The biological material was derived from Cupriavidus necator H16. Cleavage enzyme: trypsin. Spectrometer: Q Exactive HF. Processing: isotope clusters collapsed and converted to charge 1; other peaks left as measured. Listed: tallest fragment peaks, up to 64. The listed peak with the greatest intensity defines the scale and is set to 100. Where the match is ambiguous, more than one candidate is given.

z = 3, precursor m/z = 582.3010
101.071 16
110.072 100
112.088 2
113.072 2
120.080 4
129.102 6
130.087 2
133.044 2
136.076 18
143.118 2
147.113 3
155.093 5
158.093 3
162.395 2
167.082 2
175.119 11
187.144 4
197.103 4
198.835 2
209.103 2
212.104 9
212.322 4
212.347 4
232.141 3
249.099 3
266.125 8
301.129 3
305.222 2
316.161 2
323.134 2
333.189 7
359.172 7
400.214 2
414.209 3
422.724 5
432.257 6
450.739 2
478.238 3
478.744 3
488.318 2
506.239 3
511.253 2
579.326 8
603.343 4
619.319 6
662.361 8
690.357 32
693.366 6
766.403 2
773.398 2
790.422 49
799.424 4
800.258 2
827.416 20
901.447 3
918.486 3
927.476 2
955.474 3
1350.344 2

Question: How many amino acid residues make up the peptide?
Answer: The peptide has 15 residues.

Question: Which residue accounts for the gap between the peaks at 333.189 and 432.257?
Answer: Gap 99.068: valine (V), residue mass 99.068.

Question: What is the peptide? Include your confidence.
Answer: GRYELAHQPNFVTGR [confident, 99%]

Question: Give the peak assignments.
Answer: immonium H at 110.072; y7 at 790.422; b6 at 690.357; b7 at 827.416; immonium Y at 136.076; immonium Q at 101.071; y1 at 175.119; int(PN) at 212.104; a6 at 662.361; int(HQ) at 266.125; y5 at 579.326; y3 at 333.189; int(PNF) at 359.172; y6 at 693.366; y4 at 432.257; b5 at 619.319; a7 at 799.424; b2-17 at 197.103; immonium F at 120.080; b8 at 955.474; b7(2+) at 414.209; y8 at 918.486; y1-17 at 158.093; b4 at 506.239; y2 at 232.141; y8-17 at 901.447; b8(2+) M+1 at 478.744; b8(2+) at 478.238; y7-17 at 773.398; a8 at 927.476; y8-18(2+) at 450.739; immonium R-17 at 112.088; y3-17 at 316.161; int(AH) at 209.103

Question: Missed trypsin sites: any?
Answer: 1: after R2.

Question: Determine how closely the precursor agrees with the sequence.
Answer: Error +0.4 ppm vs. calculated m/z 582.3008.